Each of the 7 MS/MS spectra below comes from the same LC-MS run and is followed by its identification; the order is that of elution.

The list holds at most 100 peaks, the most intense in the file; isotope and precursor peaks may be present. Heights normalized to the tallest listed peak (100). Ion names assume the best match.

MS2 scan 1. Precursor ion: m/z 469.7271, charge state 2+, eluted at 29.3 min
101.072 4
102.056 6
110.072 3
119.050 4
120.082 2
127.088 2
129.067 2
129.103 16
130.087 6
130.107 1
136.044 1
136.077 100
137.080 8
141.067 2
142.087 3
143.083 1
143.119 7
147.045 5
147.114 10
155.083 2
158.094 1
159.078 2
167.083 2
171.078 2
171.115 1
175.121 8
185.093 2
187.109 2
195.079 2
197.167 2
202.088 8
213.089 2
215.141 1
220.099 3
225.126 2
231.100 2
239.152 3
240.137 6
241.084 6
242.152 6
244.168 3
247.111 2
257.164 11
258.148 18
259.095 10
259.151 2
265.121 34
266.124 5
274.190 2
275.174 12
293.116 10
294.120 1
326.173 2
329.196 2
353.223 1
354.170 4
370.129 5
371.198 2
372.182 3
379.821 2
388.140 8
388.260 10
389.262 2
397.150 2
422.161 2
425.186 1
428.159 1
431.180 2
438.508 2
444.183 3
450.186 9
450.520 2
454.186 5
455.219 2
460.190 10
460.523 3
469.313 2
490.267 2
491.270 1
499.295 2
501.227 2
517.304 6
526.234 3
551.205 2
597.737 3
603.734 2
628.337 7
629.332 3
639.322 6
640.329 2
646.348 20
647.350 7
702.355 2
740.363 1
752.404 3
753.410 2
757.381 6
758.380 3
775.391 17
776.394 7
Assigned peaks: [(147.114, "y1 +K"), (275.174, "y2 +Q"), (388.260, "y3 +I"), (517.304, "y4 +E"), (646.348, "y5 +E"), (775.391, "y6 +E"), (293.116, "b2 +YE"), (422.161, "b3 +E"), (551.205, "b4 +E"), (129.103, "y1-H2O"), (130.087, "y1-NH3"), (257.164, "y2-H2O"), (258.148, "y2-NH3"), (499.295, "y4-H2O"), (628.337, "y5-H2O"), (757.381, "y6-H2O"), (265.121, "a2"), (231.100, "internal EE-CO"), (241.084, "internal EE-H2O"), (242.152, "internal IQ"), (259.095, "internal EE"), (354.170, "internal EEI-H2O"), (370.129, "internal EEE-H2O"), (371.198, "internal EIQ"), (372.182, "internal EEI"), (388.140, "internal EEE"), (501.227, "internal EEEI"), (101.072, "imm. Q"), (102.056, "imm. E"), (136.077, "imm. Y"), (130.107, "y1-H2O iso1"), (137.080, "imm. Y iso1"), (259.151, "y2-NH3 iso1"), (266.124, "a2 iso1"), (294.120, "b2 iso1"), (389.262, "y3 iso1"), (647.350, "y5 iso1"), (758.380, "y6-H2O iso1"), (776.394, "y6 iso1")]
Top hit: YEEEIQK (almost certain)
Calculated mass: 937.4393 Da
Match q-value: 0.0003
Order not fixed by the main ion series: none

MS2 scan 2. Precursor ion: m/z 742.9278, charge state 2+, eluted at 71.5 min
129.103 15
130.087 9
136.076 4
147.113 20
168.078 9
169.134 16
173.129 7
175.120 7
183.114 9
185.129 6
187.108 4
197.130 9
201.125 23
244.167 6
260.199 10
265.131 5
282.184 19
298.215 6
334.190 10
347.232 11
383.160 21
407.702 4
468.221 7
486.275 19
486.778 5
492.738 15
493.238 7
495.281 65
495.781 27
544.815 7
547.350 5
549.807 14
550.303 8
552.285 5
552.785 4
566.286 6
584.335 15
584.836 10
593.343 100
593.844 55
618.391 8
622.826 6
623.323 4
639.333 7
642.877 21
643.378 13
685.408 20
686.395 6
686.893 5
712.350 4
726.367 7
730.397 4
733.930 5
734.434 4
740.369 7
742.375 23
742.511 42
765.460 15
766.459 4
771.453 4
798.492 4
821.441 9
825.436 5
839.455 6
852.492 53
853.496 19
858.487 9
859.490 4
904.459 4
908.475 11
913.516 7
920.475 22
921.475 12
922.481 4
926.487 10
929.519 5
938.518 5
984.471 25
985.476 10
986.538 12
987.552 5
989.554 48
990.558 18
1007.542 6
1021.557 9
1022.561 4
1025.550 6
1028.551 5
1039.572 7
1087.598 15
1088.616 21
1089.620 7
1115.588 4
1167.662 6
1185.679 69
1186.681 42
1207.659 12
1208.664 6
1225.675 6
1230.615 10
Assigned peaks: [(147.113, "y1 +K"), (260.199, "y2 +I"), (347.232, "y3 +S"), (547.350, "y5 +SL"), (618.391, "y6 +A"), (765.460, "y7 +F"), (852.492, "y8 +S"), (989.554, "y9 +H"), (495.281, "y9++"), (1088.616, "y10 +V"), (544.815, "y10++"), (1185.679, "y11 +P"), (593.343, "y11++"), (642.877, "y12++ +V"), (686.395, "y13++ +S"), (201.125, "b2 +IS"), (938.518, "b9"), (1025.550, "b10 +S"), (1225.675, "b12 +LS"), (129.103, "y1-H2O"), (130.087, "y1-NH3"), (486.275, "y9-H2O++"), (1167.662, "y11-H2O"), (584.335, "y11-H2O++"), (183.114, "b2-H2O"), (282.184, "b3-H2O"), (1007.542, "b10-H2O"), (1207.659, "b12-H2O"), (173.129, "a2"), (733.930, "prec-H2O++"), (169.134, "internal VP-CO"), (187.108, "internal SV"), (197.130, "internal VP"), (334.190, "internal PVH"), (639.333, "internal PVHSFA"), (486.778, "y9-H2O++ iso1"), (495.781, "y9++ iso1"), (584.836, "y11-H2O++ iso1"), (593.844, "y11++ iso1"), (643.378, "y12++ iso1"), (686.893, "y13++ iso1"), (734.434, "prec-H2O++ iso1"), (766.459, "y7 iso1"), (853.496, "y8 iso1"), (990.558, "y9 iso1"), (1089.620, "y10 iso1"), (1186.681, "y11 iso1"), (1208.664, "b12-H2O iso1")]
Top hit: ISVPVHSFASLSIK (almost certain)
Calculated mass: 1483.8399 Da
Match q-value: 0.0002
Order not fixed by the main ion series: none

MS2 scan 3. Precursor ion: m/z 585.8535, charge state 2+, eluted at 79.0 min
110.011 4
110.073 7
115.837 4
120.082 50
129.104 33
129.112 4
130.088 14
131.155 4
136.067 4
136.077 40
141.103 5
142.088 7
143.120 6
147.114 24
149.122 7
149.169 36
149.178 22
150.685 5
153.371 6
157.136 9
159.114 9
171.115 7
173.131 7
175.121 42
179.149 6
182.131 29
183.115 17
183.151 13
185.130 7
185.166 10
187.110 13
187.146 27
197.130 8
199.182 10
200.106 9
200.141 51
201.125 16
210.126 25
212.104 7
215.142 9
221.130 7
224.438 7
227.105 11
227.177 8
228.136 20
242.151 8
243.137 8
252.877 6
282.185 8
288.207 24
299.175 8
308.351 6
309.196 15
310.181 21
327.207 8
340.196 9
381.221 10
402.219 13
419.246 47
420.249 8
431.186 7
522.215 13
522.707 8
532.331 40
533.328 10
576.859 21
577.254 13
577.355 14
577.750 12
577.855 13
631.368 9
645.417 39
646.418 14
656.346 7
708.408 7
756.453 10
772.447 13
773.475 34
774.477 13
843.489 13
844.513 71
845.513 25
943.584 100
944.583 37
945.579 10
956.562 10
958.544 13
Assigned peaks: [(175.121, "y1 +R"), (419.246, "y3 +PF"), (532.331, "y4 +L"), (645.417, "y5 +I"), (773.475, "y6 +Q"), (844.513, "y7 +A"), (943.584, "y8 +V"), (228.136, "b2 +QV"), (327.207, "b3 +V"), (402.219, "y3-NH3"), (756.453, "y6-NH3"), (210.126, "b2-H2O"), (309.196, "b3-H2O"), (310.181, "b3-NH3"), (381.221, "b4-NH3"), (200.141, "a2"), (576.859, "prec-H2O++"), (143.120, "internal VA-CO"), (171.115, "internal VA"), (199.182, "internal IL-CO"), (200.106, "internal AQ"), (227.177, "internal IL"), (242.151, "internal QI"), (299.175, "internal VAQ"), (120.082, "imm. F"), (420.249, "y3 iso1"), (577.355, "prec-H2O++ iso1"), (577.855, "prec-H2O++ iso2"), (646.418, "y5 iso1"), (774.477, "y6 iso1"), (845.513, "y7 iso1"), (944.583, "y8 iso1"), (945.579, "y8 iso2")]
Top hit: QVVAQILPFR (almost certain)
Calculated mass: 1169.6921 Da
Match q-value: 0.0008
Order not fixed by the main ion series: Q1-V2, P8-F9

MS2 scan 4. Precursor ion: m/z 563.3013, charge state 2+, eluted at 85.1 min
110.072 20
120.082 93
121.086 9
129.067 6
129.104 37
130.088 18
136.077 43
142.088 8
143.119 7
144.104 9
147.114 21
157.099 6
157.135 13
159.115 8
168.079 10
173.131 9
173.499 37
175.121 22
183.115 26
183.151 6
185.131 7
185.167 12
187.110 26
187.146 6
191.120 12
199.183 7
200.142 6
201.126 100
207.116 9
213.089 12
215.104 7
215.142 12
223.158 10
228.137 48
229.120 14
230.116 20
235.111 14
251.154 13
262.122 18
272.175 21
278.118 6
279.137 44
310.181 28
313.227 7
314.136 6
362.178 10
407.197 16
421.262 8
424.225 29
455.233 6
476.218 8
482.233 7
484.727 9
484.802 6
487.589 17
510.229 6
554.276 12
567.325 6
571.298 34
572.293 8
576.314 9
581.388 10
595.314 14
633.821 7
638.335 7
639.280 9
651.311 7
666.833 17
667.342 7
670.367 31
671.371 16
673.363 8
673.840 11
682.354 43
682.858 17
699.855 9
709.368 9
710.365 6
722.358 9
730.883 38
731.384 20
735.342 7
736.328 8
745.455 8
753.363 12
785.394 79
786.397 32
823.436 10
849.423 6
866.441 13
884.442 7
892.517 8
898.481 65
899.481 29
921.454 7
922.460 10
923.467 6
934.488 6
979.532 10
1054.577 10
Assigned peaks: [(147.114, "y1 +K"), (310.181, "y2 +Y"), (424.225, "y3 +N"), (571.298, "y4 +F"), (670.367, "y5 +V"), (785.394, "y6 +D"), (898.481, "y7 +L"), (1054.577, "y9 +GV"), (129.067, "b2 +AG"), (228.137, "b3 +V"), (129.104, "y1-H2O"), (130.088, "y1-NH3"), (407.197, "y3-NH3"), (554.276, "y4-NH3"), (979.532, "y8-H2O"), (200.142, "a3"), (362.178, "internal DVF"), (476.218, "internal DVFN"), (120.082, "imm. F"), (136.077, "imm. Y"), (121.086, "imm. F iso1"), (671.371, "y5 iso1"), (786.397, "y6 iso1"), (899.481, "y7 iso1")]
Top hit: AGVLDVFNYK (almost certain)
Calculated mass: 1124.5866 Da
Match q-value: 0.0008
Order not fixed by the main ion series: none

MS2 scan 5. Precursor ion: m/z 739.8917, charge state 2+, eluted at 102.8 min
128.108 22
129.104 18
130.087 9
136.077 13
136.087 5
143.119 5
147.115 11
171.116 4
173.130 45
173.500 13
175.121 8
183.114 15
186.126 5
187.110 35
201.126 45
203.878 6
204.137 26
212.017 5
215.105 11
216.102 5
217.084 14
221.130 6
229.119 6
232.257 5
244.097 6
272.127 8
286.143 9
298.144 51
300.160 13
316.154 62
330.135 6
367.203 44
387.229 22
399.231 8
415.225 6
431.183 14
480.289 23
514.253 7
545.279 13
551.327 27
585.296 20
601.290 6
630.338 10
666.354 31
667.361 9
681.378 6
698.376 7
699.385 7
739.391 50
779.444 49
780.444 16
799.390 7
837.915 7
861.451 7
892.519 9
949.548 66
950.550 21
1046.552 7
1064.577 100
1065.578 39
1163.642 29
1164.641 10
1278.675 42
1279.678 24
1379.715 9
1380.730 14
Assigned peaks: [(147.115, "y1 +K"), (204.137, "y2 +G"), (367.203, "y3 +Y"), (480.289, "y4 +L"), (551.327, "y5 +A"), (666.354, "y6 +D"), (779.444, "y7 +L"), (892.519, "y8 +L"), (949.548, "y9 +G"), (1064.577, "y10 +D"), (1163.642, "y11 +V"), (1278.675, "y12 +D"), (1379.715, "y13 +T"), (201.126, "b2 +VT"), (316.154, "b3 +D"), (415.225, "b4 +V"), (129.104, "y1-H2O"), (130.087, "y1-NH3"), (186.126, "y2-H2O"), (187.110, "y2-NH3"), (183.114, "b2-H2O"), (298.144, "b3-H2O"), (173.130, "a2"), (387.229, "a4"), (143.119, "internal GL-CO"), (171.116, "internal GL"), (215.105, "internal DV"), (217.084, "internal TD"), (229.119, "internal LD"), (272.127, "internal VDG"), (286.143, "internal DGL"), (300.160, "internal LDA"), (330.135, "internal DVD"), (399.231, "internal DGLL"), (431.183, "internal TDVD"), (136.077, "imm. Y"), (667.361, "y6 iso1"), (780.444, "y7 iso1"), (950.550, "y9 iso1"), (1065.578, "y10 iso1"), (1164.641, "y11 iso1"), (1279.678, "y12 iso1"), (1380.730, "y13 iso1")]
Top hit: VTDVDGLLDALYGK (almost certain)
Calculated mass: 1477.7664 Da
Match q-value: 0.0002
Order not fixed by the main ion series: none

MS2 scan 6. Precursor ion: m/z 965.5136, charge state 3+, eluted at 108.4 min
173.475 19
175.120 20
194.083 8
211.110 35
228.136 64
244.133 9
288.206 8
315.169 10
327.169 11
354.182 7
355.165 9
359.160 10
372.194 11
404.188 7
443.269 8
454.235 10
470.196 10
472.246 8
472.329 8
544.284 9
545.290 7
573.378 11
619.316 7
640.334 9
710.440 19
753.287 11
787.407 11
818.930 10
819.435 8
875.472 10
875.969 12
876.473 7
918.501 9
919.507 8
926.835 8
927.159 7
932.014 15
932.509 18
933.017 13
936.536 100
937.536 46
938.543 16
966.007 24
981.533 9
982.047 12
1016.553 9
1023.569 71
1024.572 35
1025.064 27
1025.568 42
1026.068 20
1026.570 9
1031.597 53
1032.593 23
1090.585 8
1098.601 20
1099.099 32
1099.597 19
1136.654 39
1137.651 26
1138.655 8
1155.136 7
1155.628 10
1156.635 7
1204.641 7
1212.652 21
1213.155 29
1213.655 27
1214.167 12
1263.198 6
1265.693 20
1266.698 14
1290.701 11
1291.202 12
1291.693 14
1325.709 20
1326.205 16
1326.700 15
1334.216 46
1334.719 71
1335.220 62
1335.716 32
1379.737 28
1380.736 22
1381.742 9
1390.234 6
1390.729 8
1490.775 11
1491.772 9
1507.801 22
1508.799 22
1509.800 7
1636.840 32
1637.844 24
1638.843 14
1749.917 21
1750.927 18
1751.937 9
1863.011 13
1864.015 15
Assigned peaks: [(175.120, "y1 +R"), (288.206, "y2 +L"), (472.329, "y4 +AL"), (573.378, "y5 +T"), (710.440, "y6 +H"), (936.536, "y8 +PE"), (1023.569, "y9 +S"), (1136.654, "y10 +L"), (1265.693, "y11 +E"), (1379.737, "y12 +N"), (1507.801, "y13 +Q"), (1636.840, "y14 +E"), (818.930, "y14++"), (1749.917, "y15 +L"), (875.472, "y15++"), (1863.011, "y16 +L"), (932.014, "y16++"), (981.533, "y17++ +V"), (1098.601, "y19++ +FS"), (1155.136, "y20++ +L"), (1212.652, "y21++ +D"), (1290.701, "y23++ +GV"), (1334.216, "y24++ +S"), (228.136, "b2 +VQ"), (315.169, "b3 +S"), (372.194, "b4 +G"), (1490.775, "y13-NH3"), (1016.553, "y18-NH3++"), (1325.709, "y24-NH3++"), (211.110, "b2-NH3"), (354.182, "b4-H2O"), (355.165, "b4-NH3"), (454.235, "b5-NH3"), (244.133, "internal SGV"), (359.160, "internal SGVD"), (819.435, "y14++ iso1"), (875.969, "y15++ iso1"), (876.473, "y15++ iso2"), (932.509, "y16++ iso1"), (933.017, "y16++ iso2"), (937.536, "y8 iso1"), (938.543, "y8 iso2"), (1024.572, "y9 iso1"), (1025.568, "y9 iso2"), (1026.570, "y9 iso3"), (1099.099, "y19++ iso1"), (1099.597, "y19++ iso2"), (1137.651, "y10 iso1"), (1138.655, "y10 iso2"), (1213.155, "y21++ iso1"), (1213.655, "y21++ iso2"), (1214.167, "y21++ iso3"), (1266.698, "y11 iso1"), (1291.202, "y23++ iso1"), (1291.693, "y23++ iso2"), (1326.205, "y24-NH3++ iso1"), (1326.700, "y24-NH3++ iso2"), (1334.719, "y24++ iso1"), (1335.220, "y24++ iso2"), (1335.716, "y24++ iso3"), (1380.736, "y12 iso1"), (1381.742, "y12 iso2"), (1491.772, "y13-NH3 iso1"), (1508.799, "y13 iso1"), (1509.800, "y13 iso2"), (1637.844, "y14 iso1"), (1638.843, "y14 iso2"), (1750.927, "y15 iso1"), (1751.937, "y15 iso2"), (1864.015, "y16 iso1")]
Top hit: VQSGVDLFSVLLEQNELSPEHTALLR (almost certain)
Calculated mass: 2893.5185 Da
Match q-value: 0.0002
Order not fixed by the main ion series: V1-Q2, F8-S9, P19-E20, A23-L24

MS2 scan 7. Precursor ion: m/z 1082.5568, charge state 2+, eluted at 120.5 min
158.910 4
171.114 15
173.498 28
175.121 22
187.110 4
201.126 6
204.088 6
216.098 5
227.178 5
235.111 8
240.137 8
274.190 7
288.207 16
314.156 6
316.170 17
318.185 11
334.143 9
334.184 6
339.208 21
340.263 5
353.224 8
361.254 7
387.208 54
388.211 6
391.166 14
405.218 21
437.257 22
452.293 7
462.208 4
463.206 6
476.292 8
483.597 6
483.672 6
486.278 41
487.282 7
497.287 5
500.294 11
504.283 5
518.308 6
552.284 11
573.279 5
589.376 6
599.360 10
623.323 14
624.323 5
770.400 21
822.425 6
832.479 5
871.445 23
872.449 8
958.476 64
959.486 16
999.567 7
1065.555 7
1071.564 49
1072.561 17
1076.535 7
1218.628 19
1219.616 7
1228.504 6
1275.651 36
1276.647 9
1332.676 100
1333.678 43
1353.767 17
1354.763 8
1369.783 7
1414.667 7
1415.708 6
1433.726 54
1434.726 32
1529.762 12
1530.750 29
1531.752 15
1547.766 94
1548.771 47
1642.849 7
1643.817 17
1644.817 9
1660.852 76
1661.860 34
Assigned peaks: [(175.121, "y1 +R"), (274.190, "y2 +V"), (437.257, "y3 +Y"), (552.284, "y4 +D"), (623.323, "y5 +A"), (770.400, "y6 +F"), (871.445, "y7 +T"), (958.476, "y8 +S"), (1071.564, "y9 +L"), (1218.628, "y10 +F"), (1275.651, "y11 +G"), (1332.676, "y12 +G"), (1433.726, "y13 +T"), (1547.766, "y14 +N"), (1660.852, "y15 +L"), (171.114, "b2 +AV"), (318.185, "b3 +F"), (405.218, "b4 +S"), (504.283, "b5 +V"), (1415.708, "y13-H2O"), (1529.762, "y14-H2O"), (1530.750, "y14-NH3"), (1642.849, "y15-H2O"), (1643.817, "y15-NH3"), (822.425, "y15-NH3++"), (387.208, "b4-H2O"), (486.278, "b5-H2O"), (599.360, "b6-H2O"), (476.292, "a5"), (187.110, "internal SV"), (201.126, "internal LS"), (216.098, "internal NT"), (235.111, "internal FS"), (334.143, "internal FAD"), (388.211, "b4-H2O iso1"), (487.282, "b5-H2O iso1"), (624.323, "y5 iso1"), (872.449, "y7 iso1"), (959.486, "y8 iso1"), (1072.561, "y9 iso1"), (1276.647, "y11 iso1"), (1333.678, "y12 iso1"), (1434.726, "y13 iso1"), (1531.752, "y14-NH3 iso1"), (1548.771, "y14 iso1"), (1644.817, "y15-NH3 iso1"), (1661.860, "y15 iso1")]
Top hit: AVFSVLNTGGFLSTFADYVR (almost certain)
Calculated mass: 2163.1001 Da
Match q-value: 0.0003
Order not fixed by the main ion series: A1-V2

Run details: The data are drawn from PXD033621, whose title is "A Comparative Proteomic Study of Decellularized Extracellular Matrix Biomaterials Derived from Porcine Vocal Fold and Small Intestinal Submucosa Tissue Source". Material from Sus scrofa was analysed. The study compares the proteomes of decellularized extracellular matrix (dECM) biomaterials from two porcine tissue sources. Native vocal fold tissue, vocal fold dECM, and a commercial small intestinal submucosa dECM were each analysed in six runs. Conditions of this sample: material: small intestinal submucosa; treatment: decellularized (commercial). Protein cleavage by trypsin. Run on Orbitrap Fusion.